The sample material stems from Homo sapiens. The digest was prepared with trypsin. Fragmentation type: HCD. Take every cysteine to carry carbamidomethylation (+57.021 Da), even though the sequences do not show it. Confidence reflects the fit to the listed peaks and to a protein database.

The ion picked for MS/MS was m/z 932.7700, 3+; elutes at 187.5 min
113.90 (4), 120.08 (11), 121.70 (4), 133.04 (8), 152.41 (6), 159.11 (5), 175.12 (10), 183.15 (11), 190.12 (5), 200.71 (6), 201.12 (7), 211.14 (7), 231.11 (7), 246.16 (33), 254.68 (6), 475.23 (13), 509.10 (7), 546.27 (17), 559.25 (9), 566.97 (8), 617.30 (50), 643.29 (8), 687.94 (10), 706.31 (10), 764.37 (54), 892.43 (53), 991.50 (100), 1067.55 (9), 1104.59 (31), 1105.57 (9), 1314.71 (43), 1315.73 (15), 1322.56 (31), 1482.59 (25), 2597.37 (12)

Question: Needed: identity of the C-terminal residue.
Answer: Arginine, R.

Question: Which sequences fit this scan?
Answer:
  ARDSEFTTNQGDCPLIVQFAANDAR (near certain)

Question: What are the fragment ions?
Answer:
imm(F)	120.08
imm(C(cam))	133.04
y1	175.12
int(PL-CO)	183.15
int(PL)	211.14
y2	246.16
y4	475.23
y5	546.27
b5	559.25
y6	617.30
b6	706.31
y7	764.37
y8	892.43
y9	991.50
y10	1104.59
y12	1314.71
b12	1322.56
b13	1482.59

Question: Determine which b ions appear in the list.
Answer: b5, b6, b12 and b13.

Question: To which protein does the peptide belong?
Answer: tRNA-dihydrouridine(20a/20b) synthase [NAD(P)+]-like (DUS4L, O95620), residues 70 to 94.

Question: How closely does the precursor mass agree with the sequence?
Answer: The expected m/z is 932.7717, making the error -1.8 ppm.

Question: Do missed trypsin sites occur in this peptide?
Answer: Missed cleavage count: 1; located after R2.